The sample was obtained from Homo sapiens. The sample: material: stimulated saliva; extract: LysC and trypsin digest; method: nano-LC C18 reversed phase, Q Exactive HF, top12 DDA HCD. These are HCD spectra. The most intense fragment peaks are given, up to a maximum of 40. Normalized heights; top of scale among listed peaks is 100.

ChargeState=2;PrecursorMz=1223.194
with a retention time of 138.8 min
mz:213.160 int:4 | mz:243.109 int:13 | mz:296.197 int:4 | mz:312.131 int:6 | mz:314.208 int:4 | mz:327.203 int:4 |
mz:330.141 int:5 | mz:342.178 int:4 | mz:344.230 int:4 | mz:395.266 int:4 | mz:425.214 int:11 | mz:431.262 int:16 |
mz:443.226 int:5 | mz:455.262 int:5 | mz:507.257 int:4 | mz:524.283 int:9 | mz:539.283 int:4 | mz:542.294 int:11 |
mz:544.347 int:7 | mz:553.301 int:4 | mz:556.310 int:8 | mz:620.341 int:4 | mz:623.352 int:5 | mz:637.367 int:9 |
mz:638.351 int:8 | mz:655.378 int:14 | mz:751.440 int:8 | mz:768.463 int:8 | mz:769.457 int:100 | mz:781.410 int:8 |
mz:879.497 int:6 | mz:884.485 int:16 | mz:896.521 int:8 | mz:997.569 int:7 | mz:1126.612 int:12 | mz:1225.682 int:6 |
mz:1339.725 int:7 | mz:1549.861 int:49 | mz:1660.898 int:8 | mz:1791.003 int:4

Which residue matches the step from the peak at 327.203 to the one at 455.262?
It works out to 128.059, which fits glutamine (Q) (residue mass 128.059).

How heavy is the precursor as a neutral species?
2444.373 Da, the result of (m/z minus 1.00728) times 2.

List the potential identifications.
IVNQSLLQPLNVEIDPQIGQVK 0.99

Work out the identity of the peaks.
769.46 = y7, 1549.86 = y14, 884.49 = y8, 431.26 = y4, 655.38 = b6, 243.11 = internal-NQ, 1126.61 = y10, 542.29 = b5, 524.28 = b5-18, 637.37 = b6-18, 896.52 = b8, 1660.90 = y15-17, 638.35 = b6-17, 751.44 = b7-17, 768.46 = b7, 544.35 = y5, 1339.73 = y12, 997.57 = y9, 879.50 = b8-17, 1225.68 = y11, 312.13 = internal-NQS-18, 455.26 = b4, 623.35 = internal-PQIGQV, 330.14 = internal-NQS, 443.23 = internal-NQSL, 327.20 = b3, 342.18 = internal-VNQ, 553.30 = internal-PLNVE, 213.16 = b2, 1791.00 = y16, 314.21 = internal-SLL, 296.20 = internal-SLL-18